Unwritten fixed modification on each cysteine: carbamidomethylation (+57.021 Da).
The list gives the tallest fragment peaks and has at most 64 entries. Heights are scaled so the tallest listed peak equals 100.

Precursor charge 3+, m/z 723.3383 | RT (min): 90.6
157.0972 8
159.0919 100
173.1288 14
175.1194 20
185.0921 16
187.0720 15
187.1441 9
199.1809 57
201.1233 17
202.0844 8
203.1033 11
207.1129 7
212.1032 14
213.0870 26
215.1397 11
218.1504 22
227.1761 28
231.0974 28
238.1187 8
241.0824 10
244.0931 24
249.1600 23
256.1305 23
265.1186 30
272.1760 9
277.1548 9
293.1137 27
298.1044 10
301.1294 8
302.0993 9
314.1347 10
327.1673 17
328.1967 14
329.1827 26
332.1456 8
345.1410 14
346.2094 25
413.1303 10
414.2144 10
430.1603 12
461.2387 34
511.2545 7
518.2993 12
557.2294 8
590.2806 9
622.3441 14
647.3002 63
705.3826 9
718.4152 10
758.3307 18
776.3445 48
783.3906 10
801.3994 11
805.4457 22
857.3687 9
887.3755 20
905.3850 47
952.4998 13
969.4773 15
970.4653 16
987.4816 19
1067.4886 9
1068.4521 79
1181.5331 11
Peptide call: LLTETENWLYEEGEDQAK
Match confidence: almost certain, 99%
Modifications: none
Calculated monoisotopic mass: 2166.9957 Da
Error: -1.2 ppm
Share of listed intensity explained: 76%
Backbone bonds with an ion: 11 of 17
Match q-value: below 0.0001
Protein match: Heat shock protein 105 kDa (HSPA4L, A0ABI7YCK3)
Position in protein: 690-707
Organism: Felis catus
Residues whose order the peaks leave open: T3-N7, A17-K18
Ions assigned:
m/z 159.09: imm(W)
m/z 187.07: int. EG
m/z 187.14: int. LT-CO
m/z 199.18: a2
m/z 201.12: y2-NH3
m/z 203.10: int. TE-CO
m/z 213.09: int. TE-H2O
m/z 215.14: int. LT
m/z 218.15: y2
m/z 227.18: b2
m/z 231.10: int. TE
m/z 244.09: int. EN
m/z 249.16: int. LY-CO
m/z 265.12: int. YE-CO
m/z 277.15: int. LY
m/z 293.11: int. YE
m/z 301.13: int. NW
m/z 302.10: int. GED
m/z 314.13: int. TET-H2O
m/z 328.20: y3-H2O
m/z 329.18: y3-NH3
m/z 332.15: int. TET
m/z 345.14: int. TEN
m/z 346.21: y3
m/z 414.21: int. NWL
m/z 430.16: int. GEDQ
m/z 461.24: y4
m/z 590.28: y5
m/z 647.30: y6
m/z 758.33: y7-H2O
m/z 776.34: y7
m/z 783.39: b7-H2O
m/z 801.40: b7
m/z 887.38: y8-H2O
m/z 905.39: y8
m/z 969.48: b8-H2O
m/z 987.48: b8
m/z 1068.45: y9
m/z 1181.53: y10

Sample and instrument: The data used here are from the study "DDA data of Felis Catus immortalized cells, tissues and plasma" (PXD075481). Organism of origin: Felis catus. Experimental condition: material: brain tissue; health: healthy. Digest: trypsin. Measured on Q Exactive HF (HCD).